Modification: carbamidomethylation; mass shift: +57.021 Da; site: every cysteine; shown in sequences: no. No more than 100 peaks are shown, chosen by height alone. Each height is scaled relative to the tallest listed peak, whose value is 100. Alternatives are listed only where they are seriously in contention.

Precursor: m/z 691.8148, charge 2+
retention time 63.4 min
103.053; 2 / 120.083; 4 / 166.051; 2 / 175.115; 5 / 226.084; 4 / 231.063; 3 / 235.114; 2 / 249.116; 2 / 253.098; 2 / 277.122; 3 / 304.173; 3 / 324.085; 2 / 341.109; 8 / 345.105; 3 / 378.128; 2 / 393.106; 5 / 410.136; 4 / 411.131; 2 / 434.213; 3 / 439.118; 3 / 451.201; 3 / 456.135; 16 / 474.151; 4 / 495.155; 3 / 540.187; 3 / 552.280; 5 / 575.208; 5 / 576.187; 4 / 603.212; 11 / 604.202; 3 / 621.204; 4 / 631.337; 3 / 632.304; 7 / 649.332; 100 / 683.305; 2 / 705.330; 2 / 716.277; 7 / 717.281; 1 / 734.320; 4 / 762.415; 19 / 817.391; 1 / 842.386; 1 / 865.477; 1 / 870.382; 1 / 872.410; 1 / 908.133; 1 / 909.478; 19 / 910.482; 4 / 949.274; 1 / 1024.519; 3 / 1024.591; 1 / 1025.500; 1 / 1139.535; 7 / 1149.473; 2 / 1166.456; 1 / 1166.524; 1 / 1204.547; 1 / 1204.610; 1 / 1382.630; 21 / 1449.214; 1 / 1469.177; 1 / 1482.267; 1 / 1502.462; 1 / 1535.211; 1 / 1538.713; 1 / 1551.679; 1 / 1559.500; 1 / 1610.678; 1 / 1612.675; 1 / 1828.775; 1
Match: ENDDFLPTFER
ID confidence: 0.99
Mods: none
Calculated monoisotopic mass: 1381.6150 Da
Precursor error: +0.0 ppm
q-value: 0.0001
Neutral mass: 1381.615 Da
Explained peaks: 120.083 = immonium F, 175.115 = y1, 226.084 = b2-H2O, 231.063 = int DD, 341.109 = b3-H2O, 345.105 = int NDD, 378.128 = int DDF, 456.135 = b4-H2O, 474.151 = b4, 552.280 = y4, 603.212 = b5-H2O, 621.204 = b5, 632.304 = y5-NH3, 649.332 = y5, 683.305 = parent-NH3++, 716.277 = b6-H2O, 717.281 = b6-H2O isotope, 762.415 = y6, 909.478 = y7, 910.482 = y7 isotope, 1024.519 = y8, 1139.535 = y9, 1382.630 = parent

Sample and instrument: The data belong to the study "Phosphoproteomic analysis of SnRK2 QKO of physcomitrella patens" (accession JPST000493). The sample: organism: Physcomitrella patens. Proteolysis was carried out with trypsin. Acquired on TripleTOF 5600.